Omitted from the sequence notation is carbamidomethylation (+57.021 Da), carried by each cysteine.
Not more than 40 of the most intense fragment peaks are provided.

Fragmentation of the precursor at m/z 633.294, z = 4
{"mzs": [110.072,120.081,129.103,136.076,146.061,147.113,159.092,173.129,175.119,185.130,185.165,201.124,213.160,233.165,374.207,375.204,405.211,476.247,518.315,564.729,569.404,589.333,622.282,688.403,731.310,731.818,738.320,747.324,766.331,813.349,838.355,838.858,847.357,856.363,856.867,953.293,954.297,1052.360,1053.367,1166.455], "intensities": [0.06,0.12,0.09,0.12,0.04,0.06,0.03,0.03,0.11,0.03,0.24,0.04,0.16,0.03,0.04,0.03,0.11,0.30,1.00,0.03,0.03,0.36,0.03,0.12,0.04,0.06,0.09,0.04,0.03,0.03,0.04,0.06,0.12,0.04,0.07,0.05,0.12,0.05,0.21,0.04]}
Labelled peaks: {"175.119": "y1 +R", "405.211": "y3 +TE", "476.247": "y4 +A", "589.333": "y5 +L", "688.403": "y6 +V", "564.729": "b9++", "731.310": "b12++ +LYG", "856.363": "b14++ +YS", "847.357": "b14-H2O++", "110.072": "immonium H", "136.076": "immonium Y", "159.092": "immonium W", "731.818": "b12++ 13C", "856.867": "b14++ 13C"}
Leading candidate: W(+31.99)GNHYDVHSLYGYSMVLATER, 0.35 / none of these, 0.65
Neutral mass: 2529.147 Da

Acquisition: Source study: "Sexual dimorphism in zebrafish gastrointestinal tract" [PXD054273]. This sample is of Danio rerio origin. Sample details: material: gastrointestinal tract. Proteins were subjected to digestion with trypsin. The peptide ions were fragmented by HCD; the mass spectrometer was Q Exactive HF.